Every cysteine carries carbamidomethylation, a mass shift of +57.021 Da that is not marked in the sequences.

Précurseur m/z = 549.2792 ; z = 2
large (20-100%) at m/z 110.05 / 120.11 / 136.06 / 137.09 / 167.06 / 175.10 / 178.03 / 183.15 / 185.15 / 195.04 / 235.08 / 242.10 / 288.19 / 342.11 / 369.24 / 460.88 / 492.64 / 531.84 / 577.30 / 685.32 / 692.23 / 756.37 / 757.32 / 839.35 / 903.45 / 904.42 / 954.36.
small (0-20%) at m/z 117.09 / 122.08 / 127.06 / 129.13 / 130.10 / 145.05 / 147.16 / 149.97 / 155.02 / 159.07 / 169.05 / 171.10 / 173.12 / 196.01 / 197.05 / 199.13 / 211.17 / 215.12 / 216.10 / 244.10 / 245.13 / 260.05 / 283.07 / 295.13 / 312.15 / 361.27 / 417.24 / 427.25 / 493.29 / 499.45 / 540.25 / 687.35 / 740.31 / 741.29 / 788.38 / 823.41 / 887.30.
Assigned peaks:
110.05	imm(H)
120.11	imm(F)
159.07	imm(W)
167.06	a2
185.15	y1
195.04	b2
295.13	y2-H2O
342.11	b3
540.25	parent-H2O 2+
685.32	y5
756.37	y6
757.32	y6 M+1
903.45	y7
904.42	y7 M+1
Call: GHFASVWQR(+10.01)
Chance of being right: 99%
Precursor error: -0.3 ppm
Explained intensity: 36%
Backbone bonds with an ion: 4 of 8
From protein: Aspartyl/asparaginyl beta-hydroxylase (ASPH, Q12797)
Position in protein: 554-562
Order not fixed by the main ion series: G1-H2, S5-Q8

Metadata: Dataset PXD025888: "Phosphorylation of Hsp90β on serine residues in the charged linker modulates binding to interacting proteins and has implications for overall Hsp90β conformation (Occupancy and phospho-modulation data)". The biological source of the sample is Homo sapiens. These spectra were measured on Orbitrap Fusion. Fragment m/z values are accurate only to about 0.5.